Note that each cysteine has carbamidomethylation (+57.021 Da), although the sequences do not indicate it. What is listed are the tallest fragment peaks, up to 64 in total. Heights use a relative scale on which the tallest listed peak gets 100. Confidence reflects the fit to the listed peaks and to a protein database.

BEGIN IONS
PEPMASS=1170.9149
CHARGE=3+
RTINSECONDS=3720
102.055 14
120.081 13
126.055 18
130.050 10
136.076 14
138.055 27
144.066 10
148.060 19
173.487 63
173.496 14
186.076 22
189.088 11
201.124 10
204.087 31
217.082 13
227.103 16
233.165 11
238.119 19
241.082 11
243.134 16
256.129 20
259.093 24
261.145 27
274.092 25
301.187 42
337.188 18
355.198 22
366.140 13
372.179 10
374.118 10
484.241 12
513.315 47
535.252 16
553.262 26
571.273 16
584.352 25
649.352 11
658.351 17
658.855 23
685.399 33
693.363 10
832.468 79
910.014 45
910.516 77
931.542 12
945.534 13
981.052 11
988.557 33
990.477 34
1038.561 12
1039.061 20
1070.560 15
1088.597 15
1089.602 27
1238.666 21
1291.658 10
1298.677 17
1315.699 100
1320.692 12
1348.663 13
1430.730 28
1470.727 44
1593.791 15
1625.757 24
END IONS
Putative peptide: SEPGTVPFDRVLLNDGGYYDPETGVFTAPLAGR, probability 0.90
Modifications: none | Chemical formula: C158H236N40O51 | Monoisotopic mass: 3509.7103 Da | Intensity explained: 50% | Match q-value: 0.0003 | From protein: EMILIN-1 (EMILIN1, Q9Y6C2) | Residues: 882-914 | Order not shown by the fragments: S1-E2, P3-V6, P7-F8, D9-L12, L13-Y18, P21-E22, P29-R33
Peaks accounted for: 1315.699 [y13], 832.468 [y8], 513.315 [y5], 1470.727 [y27^2+], 988.557 [y10], 685.399 [y7], 1430.730 [y14], 1089.602 [y11], 553.262 [b6-18], 584.352 [y6], 658.855 [y13^2+ isotope], 355.198 [internal-PGTV], 256.129 [internal-PGT], 238.119 [internal-PGT-18], 658.351 [y13^2+], 1298.677 [b12], 535.252 [b10-17^2+], 571.273 [b6], 227.103 [internal-EP], 1593.791 [y15], 102.055 [immonium E], 136.076 [immonium Y], 217.082 [b2], 120.081 [immonium F], 1348.663 [y25^2+], 931.542 [y9], 484.241 [internal-PETGV], 189.088 [a2], 649.352 [y13-18^2+], 201.124 [internal-TV]

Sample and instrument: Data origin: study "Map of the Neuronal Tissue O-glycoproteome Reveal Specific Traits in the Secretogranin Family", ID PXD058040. organism=Homo sapiens. Sample details: strain: SH-SY5Y; material: conditioned culture medium (secretome); genotype: wild type; medium: serum-free RPMI. For digestion, trypsin was used. Instrument and fragmentation method: Orbitrap Fusion, HCD.